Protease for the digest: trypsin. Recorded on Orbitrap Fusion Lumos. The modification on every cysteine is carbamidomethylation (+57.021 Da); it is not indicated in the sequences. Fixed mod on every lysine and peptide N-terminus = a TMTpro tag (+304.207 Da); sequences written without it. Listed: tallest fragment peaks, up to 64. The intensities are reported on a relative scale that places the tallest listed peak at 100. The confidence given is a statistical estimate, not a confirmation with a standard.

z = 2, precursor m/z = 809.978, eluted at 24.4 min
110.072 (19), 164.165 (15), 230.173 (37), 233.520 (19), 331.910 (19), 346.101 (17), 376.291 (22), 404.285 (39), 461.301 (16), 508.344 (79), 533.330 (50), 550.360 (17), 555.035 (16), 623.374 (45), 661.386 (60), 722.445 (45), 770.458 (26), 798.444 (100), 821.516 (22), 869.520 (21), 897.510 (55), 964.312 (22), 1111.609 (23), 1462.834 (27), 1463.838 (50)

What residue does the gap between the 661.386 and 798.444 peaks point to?
The residue mass of histidine (H) is 137.059, which matches the gap of 137.058.

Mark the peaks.
798.444 b4, 508.344 y2, 661.386 b3, 897.510 b5, 533.330 b2, 722.445 y4, 623.374 y3, 404.285 b1, 770.458 a4, 1111.609 b7, 376.291 a1, 821.516 y5, 869.520 a5, 110.072 Imm-H

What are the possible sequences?
- VEQHVVDGK (confidence 99%)